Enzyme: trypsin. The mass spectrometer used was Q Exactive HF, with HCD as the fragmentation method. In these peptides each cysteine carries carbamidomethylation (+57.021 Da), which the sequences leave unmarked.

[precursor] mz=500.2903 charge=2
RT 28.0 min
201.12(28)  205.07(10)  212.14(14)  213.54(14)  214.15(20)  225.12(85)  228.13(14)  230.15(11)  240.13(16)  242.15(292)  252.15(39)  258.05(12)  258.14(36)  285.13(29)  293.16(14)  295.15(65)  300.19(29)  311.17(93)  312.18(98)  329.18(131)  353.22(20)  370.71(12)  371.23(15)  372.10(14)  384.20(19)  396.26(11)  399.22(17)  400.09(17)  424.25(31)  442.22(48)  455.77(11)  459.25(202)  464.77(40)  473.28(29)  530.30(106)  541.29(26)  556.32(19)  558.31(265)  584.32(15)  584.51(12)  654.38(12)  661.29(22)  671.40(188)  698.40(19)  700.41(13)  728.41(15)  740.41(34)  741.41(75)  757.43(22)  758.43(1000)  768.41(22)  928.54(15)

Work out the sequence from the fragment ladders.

The neutral mass of the precursor (m/z 500.2903, 2+) is 998.566 Da.

We read the y series from the C-terminus, starting from water plus a proton (19.018):
y2 312.18: +293.16 = tentatively H + R, order unknown
y3 459.25: +147.07 = F
y4 558.31: +99.06 = V
y5 671.40: +113.09 = L/I
y6 758.43: +87.03 = S
y(n) 928.54: +170.11 = tentatively A + V, or G + L/I, order unknown
How far from the last y ion to MH+? 71.03 = A

Stepping through the b ions from the N-terminus, beginning from a proton (1.007):
b2 242.15: +241.14 = tentatively L/I + Q, order unknown
b3 329.18: +87.03 = S

Combined: A<170.11>SLVF<293.16>. These steps give only the mass of each gap. L stands for leucine or isoleucine, which have the same mass.

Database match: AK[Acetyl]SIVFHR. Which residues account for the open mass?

The gap of 170.11 is K[Acetyl], calculated 170.106.
The gap of 293.16 is HR, calculated 293.160.
Total: 998.566 Da calculated, 998.566 Da from the precursor.

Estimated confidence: near certain, 99%
Labelled peaks:
- y2 +HR, 312.18
- y3 +F, 459.25
- y4 +V, 558.31
- y5 +I, 671.40
- y6 +S, 758.43
- y7 +K[Acetyl], 928.54
- y7^2+, 464.77
- b2 +AK[Acetyl], 242.15
- b3 +S, 329.18
- y2-NH3, 295.15
- y3-NH3, 442.22
- y4-NH3, 541.29
- y5-NH3, 654.38
- y6-H2O, 740.41
- y6-NH3, 741.41
- y6-H2O^2+, 370.71
- y7-H2O^2+, 455.77
- b2-NH3, 225.12
- b3-H2O, 311.17
- b4-H2O, 424.25
- a2, 214.15
- internal SI, 201.12
- internal K[Acetyl]S-CO, 230.15
- internal K[Acetyl]S-H2O, 240.13
- internal K[Acetyl]S, 258.14
- internal FH, 285.13
- internal SIV, 300.19
- internal K[Acetyl]SI-H2O, 353.22
- internal K[Acetyl]SI, 371.23
- internal VFH, 384.20